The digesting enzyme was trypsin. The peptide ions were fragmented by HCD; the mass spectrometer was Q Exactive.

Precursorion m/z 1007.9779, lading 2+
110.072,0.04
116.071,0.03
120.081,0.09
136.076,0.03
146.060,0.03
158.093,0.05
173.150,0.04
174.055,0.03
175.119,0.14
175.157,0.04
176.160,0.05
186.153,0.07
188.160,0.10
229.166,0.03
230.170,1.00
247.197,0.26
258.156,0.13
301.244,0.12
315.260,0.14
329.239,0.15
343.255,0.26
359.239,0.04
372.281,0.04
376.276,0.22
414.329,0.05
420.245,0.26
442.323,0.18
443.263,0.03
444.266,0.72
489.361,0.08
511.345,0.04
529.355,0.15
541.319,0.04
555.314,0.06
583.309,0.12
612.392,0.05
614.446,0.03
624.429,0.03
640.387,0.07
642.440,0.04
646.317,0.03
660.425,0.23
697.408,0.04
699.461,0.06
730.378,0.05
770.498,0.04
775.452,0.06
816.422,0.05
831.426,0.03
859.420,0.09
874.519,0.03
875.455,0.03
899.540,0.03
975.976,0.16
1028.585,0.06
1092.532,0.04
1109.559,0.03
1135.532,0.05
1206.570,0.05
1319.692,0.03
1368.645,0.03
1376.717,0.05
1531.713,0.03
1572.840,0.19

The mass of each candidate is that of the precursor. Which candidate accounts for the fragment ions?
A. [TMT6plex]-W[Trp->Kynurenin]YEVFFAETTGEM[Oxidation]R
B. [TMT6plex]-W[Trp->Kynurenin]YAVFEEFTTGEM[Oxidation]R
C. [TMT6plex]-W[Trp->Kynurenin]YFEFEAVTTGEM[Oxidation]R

Choose C, [TMT6plex]-W[Trp->Kynurenin]YFEFEAVTTGEM[Oxidation]R. Matched b and y ions by option: 3 for A, 3 for B and 7 for C.

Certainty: highly likely, 90%
Peak assignments: 175.119 = y(1); 420.245 = b(1); 583.309 = b(2); 730.378 = b(3); 859.420 = b(4); 1135.532 = b(6); 1206.570 = b(7); 158.093 = y(1)-NH3; 258.156 = y(2)-CH4SO; 646.317 = y(6)-CH4SO; 816.422 = y(8)-CH4SO; 1092.532 = y(10)-CH4SO; 1368.645 = y(12)-CH4SO; 1531.713 = y(13)-CH4SO; 555.314 = a(2); 831.426 = a(4); 975.976 = parent-CH4SO²⁺; 120.081 = F immonium; 136.076 = Y immonium; 230.170 = tag ion